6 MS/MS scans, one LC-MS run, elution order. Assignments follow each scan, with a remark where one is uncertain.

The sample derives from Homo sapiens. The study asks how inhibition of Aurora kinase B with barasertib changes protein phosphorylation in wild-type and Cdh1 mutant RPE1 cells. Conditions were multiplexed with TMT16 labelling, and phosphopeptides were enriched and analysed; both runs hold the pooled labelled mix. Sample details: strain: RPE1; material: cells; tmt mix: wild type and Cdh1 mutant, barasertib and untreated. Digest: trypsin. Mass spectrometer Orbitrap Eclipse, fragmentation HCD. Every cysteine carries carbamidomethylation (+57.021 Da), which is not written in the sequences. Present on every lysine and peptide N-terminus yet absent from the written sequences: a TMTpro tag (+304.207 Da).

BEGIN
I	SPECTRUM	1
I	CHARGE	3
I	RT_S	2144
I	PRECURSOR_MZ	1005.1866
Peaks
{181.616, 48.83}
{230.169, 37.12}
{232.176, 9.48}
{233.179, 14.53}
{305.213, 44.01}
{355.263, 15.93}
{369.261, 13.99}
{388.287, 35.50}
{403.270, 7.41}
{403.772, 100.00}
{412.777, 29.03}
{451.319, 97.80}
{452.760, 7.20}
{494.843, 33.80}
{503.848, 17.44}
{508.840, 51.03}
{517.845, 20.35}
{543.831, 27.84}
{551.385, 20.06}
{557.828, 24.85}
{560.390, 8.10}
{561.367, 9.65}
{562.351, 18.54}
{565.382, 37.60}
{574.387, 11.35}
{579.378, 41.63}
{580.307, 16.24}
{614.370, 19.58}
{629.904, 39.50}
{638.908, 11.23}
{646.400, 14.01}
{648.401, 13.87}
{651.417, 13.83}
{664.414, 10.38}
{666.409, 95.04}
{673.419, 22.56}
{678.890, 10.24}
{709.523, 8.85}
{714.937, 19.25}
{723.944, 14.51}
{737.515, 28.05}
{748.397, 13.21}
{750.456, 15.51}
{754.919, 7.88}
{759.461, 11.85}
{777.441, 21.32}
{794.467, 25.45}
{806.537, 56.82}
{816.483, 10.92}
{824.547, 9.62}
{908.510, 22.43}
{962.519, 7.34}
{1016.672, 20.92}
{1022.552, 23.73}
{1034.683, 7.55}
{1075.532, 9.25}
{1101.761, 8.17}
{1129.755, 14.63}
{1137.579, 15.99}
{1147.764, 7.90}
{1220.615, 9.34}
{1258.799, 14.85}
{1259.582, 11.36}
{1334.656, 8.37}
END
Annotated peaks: whole tag at 305.213 | b1++ at 369.261 | b2-H3PO4++ at 403.772 | y1 at 451.319 | b2++ at 452.760 | b4-H3PO4++ at 508.840 | b4++ at 557.828 | y2-H2O at 561.367 | y2-NH3 at 562.351 | b5-H3PO4++ at 565.382 | y2 at 579.378 | b5++ at 614.370 | b6-H3PO4++ at 629.904 | y3-H2O at 648.401 | y3 at 666.409 | b7-H3PO4++ at 673.419 | b6++ at 678.890 | a1 at 709.523 | b8-H3PO4++ at 723.944 | b1 at 737.515 | b9-H3PO4++ at 759.461 | y4-NH3 at 777.441 | y4 at 794.467 | b2-H3PO4 at 806.537 | b10-H3PO4++ at 816.483 | y5 at 908.510 | b4-H3PO4 at 1016.672 | y6 at 1022.552 | b5-H3PO4 at 1129.755 | y7 at 1137.579 | y8-CH4SO at 1220.615 | b6-H3PO4 at 1258.799 | y9-CH4SO at 1334.656
Best hit: KS[Phospho]PLIESTANM[Oxidation]DNNQSQK [0.99]
Mass error: -1.0 ppm | Protein: Protein phosphatase 1 regulatory subunit 12A (PPP1R12A, O14974) | Order not shown by the fragments: P3-L4, S7-M11

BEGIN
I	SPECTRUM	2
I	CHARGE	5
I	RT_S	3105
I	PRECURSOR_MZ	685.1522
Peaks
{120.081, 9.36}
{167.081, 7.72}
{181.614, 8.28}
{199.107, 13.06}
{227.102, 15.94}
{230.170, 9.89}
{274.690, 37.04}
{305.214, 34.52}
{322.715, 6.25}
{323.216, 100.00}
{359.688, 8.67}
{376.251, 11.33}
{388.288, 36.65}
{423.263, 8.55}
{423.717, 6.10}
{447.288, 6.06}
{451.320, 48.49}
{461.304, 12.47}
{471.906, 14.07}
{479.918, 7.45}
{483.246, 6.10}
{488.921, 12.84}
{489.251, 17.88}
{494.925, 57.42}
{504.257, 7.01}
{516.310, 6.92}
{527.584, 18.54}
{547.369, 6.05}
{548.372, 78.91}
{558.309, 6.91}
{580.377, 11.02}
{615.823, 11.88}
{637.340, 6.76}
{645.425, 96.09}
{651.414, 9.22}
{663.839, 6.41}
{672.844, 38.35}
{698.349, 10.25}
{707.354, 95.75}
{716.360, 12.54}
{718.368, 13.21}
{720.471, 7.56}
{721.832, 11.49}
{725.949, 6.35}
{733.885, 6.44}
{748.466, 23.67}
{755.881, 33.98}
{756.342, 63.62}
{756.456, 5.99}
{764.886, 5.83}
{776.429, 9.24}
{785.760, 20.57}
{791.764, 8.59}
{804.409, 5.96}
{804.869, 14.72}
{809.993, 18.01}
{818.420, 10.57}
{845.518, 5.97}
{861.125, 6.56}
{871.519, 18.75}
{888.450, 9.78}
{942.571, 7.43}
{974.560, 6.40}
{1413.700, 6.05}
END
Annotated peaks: immonium F at 120.081 | int. PE-CO at 199.107 | int. PE at 227.102 | y2++ at 274.690 | whole tag at 305.214 | y3++ at 323.216 | b1 at 376.251 | b2 at 447.288 | y1 at 451.320 | b3-H3PO4 at 516.310 | y2 at 548.372 | b8-H3PO4++ at 558.309 | int. FK at 580.377 | b9-H3PO4++ at 615.823 | y3 at 645.425 | int. AFK at 651.414 | b10-H3PO4++ at 672.844 | b5-H3PO4 at 718.368 | b10++ at 721.832 | y7++ at 725.949 | int. PAFK at 748.466 | b11-H3PO4++ at 756.342 | y4-H2O at 756.456 | b12-H3PO4++ at 804.869 | y9++ at 809.993 | int. PPAFK at 845.518 | y5 at 871.519 | int. PPPAFK at 942.571 | int. PAFKPE at 974.560
Best hit: AAS[Phospho]SDQLRDNS[Phospho]PPPAFKPEPPK [0.75] or AASS[Phospho]DQLRDNS[Phospho]PPPAFKPEPPK [0.25]
Protein: Tight junction protein 2 (TJP2, Q9UDY2)

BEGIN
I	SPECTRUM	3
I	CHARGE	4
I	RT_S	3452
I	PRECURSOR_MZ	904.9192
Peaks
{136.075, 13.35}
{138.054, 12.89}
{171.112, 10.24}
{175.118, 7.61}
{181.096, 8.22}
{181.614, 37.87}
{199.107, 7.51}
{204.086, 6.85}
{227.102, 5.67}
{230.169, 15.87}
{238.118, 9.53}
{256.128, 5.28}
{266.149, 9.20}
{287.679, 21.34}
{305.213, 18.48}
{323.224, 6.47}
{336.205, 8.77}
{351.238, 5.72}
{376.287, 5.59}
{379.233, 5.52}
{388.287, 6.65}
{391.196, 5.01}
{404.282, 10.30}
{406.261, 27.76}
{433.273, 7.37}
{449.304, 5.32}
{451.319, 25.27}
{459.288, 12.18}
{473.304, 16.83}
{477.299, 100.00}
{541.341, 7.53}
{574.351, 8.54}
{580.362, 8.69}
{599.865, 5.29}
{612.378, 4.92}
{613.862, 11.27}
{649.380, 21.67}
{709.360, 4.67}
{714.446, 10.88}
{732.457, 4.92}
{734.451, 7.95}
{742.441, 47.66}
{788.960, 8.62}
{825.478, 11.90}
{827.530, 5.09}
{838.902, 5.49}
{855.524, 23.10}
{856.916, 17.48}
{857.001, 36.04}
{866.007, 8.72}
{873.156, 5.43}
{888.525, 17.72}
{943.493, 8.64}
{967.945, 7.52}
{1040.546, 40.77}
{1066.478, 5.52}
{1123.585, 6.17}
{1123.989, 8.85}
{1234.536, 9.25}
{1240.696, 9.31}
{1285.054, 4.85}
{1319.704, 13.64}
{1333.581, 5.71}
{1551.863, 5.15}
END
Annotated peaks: immonium Y at 136.075 | int. PTG-H2O at 238.118 | int. PTG at 256.128 | int. APP at 266.149 | whole tag at 305.213 | int. PPAL at 379.233 | b1 at 406.261 | a2 at 449.304 | y1 at 451.319 | b2-H2O at 459.288 | b2 at 477.299 | b3 at 574.351 | y2 at 580.362 | a5 at 714.446 | b5 at 742.441 | a6 at 827.530 | b6 at 855.524
Best hit: TAPPALPTGYDSEEEEESRPMSY[Phospho]DEK [0.20] or TAPPALPTGYDS[Phospho]EEEEESRPMSYDEK [0.20] or TAPPALPT[Phospho]GYDSEEEEESRPMSYDEK [0.15] or TAPPALPTGY[Phospho]DSEEEEESRPMSYDEK [0.15]

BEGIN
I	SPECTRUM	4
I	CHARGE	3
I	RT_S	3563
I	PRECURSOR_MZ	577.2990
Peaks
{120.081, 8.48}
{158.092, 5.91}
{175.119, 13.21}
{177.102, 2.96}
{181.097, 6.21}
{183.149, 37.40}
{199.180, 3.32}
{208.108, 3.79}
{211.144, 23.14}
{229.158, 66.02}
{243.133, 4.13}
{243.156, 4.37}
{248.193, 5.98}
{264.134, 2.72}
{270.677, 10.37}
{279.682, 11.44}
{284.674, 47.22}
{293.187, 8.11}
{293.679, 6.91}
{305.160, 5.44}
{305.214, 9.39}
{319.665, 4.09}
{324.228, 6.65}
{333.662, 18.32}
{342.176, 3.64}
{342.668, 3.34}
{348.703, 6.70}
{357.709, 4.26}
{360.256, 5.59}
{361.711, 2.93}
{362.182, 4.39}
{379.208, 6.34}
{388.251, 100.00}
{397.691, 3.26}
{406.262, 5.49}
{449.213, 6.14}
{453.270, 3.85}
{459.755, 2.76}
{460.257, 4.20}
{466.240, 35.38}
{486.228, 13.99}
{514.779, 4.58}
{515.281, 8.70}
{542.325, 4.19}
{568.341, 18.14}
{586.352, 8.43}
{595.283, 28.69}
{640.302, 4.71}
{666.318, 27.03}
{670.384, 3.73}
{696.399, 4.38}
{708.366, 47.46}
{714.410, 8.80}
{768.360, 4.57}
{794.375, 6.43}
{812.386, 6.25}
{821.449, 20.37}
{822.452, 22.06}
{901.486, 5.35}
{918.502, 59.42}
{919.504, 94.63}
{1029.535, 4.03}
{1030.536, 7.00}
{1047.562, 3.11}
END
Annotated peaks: immonium F at 120.081 | y1-NH3 at 158.092 | y1 at 175.119 | y2-NH3 at 305.160 | whole tag at 305.214 | int. PLL at 324.228 | y3-NH3 at 362.182 | y3 at 379.208 | y4-NH3 at 449.213 | int. PLLE at 453.270 | y8++ at 459.755 | y4 at 466.240 | b1 at 486.228 | y9-H2O++ at 514.779 | b3-H3PO4 at 586.352 | y5 at 595.283 | b3-H2O at 666.318 | y6 at 708.366 | b4-H3PO4 at 714.410 | b4-H2O at 794.375 | b4 at 812.386 | y7 at 821.449 | y8 at 918.502 | y9-NH3 at 1029.535
Best hit: T[Phospho]PTQPLLESGFR [0.99]
Mass error: -1.2 ppm | Protein: Tensin-1 (TNS1, Q9HBL0) | Order not shown by the fragments: P2-Q4, G10-F11

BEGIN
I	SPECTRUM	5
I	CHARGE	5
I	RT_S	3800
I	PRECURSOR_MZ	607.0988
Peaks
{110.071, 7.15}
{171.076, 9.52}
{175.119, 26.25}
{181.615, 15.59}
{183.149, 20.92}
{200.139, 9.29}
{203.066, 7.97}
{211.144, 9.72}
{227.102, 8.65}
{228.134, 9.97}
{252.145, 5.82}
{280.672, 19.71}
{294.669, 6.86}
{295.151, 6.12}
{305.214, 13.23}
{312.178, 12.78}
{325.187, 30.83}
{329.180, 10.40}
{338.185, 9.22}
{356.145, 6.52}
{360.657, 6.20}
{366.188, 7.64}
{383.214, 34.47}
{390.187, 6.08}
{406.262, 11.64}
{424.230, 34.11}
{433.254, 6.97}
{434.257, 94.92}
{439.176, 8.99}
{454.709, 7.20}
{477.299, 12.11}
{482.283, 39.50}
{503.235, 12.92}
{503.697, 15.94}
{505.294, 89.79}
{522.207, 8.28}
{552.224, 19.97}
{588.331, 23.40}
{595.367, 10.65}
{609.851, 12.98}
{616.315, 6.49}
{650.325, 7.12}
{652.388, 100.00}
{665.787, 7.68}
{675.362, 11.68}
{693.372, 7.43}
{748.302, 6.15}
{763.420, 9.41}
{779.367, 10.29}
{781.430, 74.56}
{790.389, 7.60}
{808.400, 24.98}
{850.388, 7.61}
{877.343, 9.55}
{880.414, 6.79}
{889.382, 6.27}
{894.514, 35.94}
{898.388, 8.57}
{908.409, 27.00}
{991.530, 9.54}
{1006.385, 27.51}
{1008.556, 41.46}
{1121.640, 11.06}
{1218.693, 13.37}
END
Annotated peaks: immonium H at 110.071 | y1 at 175.119 | int. PL-CO at 183.149 | int. LN-CO at 200.139 | int. SD at 203.066 | int. PL at 211.144 | int. PE at 227.102 | int. LN at 228.134 | y2-NH3 at 295.151 | whole tag at 305.214 | y2 at 312.178 | int. PLN at 325.187 | int. PEE at 356.145 | y3-NH3 at 366.188 | y3 at 383.214 | a1 at 406.262 | b1 at 434.257 | a2 at 477.299 | y4 at 482.283 | b2 at 505.294 | int. PSRT[Phospho] at 522.207 | b3-H2O at 588.331 | y5 at 595.367 | y11++ at 609.851 | b9-H3PO4++ at 616.315 | y6 at 652.388 | b4-H2O at 675.362 | b4 at 693.372 | int. PSRT[Phospho]PE at 748.302 | y7-H2O at 763.420 | y7 at 781.430 | b5-H2O at 790.389 | b5 at 808.400 | y8 at 894.514 | b13-H2O++ at 898.388 | y9-NH3 at 991.530 | y9 at 1008.556 | y10 at 1121.640 | y11 at 1218.693
Best hit: EATSDPSRT[Phospho]PEEEPLNLEGLVAHR [0.65] or EATSDPS[Phospho]RTPEEEPLNLEGLVAHR [0.30]
Protein: Tensin-1 (TNS1, Q9HBL0)

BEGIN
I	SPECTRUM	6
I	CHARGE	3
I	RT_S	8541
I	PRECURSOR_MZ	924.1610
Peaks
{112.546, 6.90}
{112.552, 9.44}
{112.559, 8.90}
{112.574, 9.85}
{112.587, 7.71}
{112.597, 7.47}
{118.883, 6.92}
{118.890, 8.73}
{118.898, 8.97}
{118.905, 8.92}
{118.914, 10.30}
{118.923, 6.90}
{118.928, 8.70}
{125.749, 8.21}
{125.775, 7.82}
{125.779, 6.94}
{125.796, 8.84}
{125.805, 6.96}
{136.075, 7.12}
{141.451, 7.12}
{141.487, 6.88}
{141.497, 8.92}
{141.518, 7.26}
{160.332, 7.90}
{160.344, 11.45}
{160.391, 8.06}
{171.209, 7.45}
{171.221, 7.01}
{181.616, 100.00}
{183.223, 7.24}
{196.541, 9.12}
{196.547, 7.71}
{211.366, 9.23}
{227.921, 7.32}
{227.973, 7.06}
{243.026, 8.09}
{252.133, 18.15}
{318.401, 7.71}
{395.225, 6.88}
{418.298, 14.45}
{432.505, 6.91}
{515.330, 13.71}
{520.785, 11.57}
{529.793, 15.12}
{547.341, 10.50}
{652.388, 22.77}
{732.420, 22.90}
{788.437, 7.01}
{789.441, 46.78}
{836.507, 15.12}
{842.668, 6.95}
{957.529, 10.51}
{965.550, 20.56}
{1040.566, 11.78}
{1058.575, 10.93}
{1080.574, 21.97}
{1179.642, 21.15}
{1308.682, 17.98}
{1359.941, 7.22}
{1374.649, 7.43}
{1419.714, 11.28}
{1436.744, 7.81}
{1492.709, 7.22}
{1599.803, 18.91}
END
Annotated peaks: immonium Y at 136.075 | b1 at 418.298 | y4 at 515.330 | b2 at 547.341 | y5 at 652.388 | b4 at 732.420 | b5 at 789.441 | y7 at 836.507 | b7 at 957.529 | y8 at 965.550 | b8-H2O at 1040.566 | b8 at 1058.575 | y9 at 1080.574 | y10 at 1179.642 | y11 at 1308.682 | y12-NH3 at 1419.714 | y12 at 1436.744 | y13 at 1599.803
Best hit: LEGQGPATLYQEVDEAIHQLVR [0.99]
Mass error: -0.4 ppm | Protein: Rho guanine nucleotide exchange factor 40 (ARHGEF40, Q8TER5) | Order not shown by the fragments: G3-Q4, P6-A7, A16-I17, Q19-R22